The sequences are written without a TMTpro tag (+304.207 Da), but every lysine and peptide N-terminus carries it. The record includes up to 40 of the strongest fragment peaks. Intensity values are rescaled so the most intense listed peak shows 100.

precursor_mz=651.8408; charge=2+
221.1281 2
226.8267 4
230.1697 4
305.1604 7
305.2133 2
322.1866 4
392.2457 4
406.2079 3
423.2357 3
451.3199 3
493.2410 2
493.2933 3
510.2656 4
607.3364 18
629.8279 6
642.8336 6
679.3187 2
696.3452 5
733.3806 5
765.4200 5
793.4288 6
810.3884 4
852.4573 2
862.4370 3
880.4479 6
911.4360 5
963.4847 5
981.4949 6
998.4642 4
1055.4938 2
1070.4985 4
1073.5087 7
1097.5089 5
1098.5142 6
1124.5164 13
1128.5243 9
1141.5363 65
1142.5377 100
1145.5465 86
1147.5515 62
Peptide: STNWSTFR
Conf.: 99%
Modified residues: only the fixed ones; Elemental formula: C52[13C]7H88N14[15N]2O17; Theoretical neutral mass: 1301.6689 Da; Mass error: -1.4 ppm; Source protein: Fibronectin type-III domain-containing protein (Bd3610, Q6MHD9); Taxon: Bdellovibrio bacteriovorus
Interpreted peaks:
305.1604,y2-NH3
305.2133,intact tag
322.1866,y2
392.2457,b1
406.2079,y3-NH3
423.2357,y3
493.2410,y4-NH3
493.2933,b2
510.2656,y4
607.3364,b3
642.8336,p-H2O++
679.3187,y5-NH3
696.3452,y5
810.3884,y6
852.4573,a5
862.4370,b5-H2O
880.4479,b5
911.4360,y7
963.4847,b6-H2O
981.4949,b6

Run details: Sample source (organism): Bdellovibrio bacteriovorus HD100. Digestion protease: trypsin. Mass spectrometer: Orbitrap Fusion Lumos.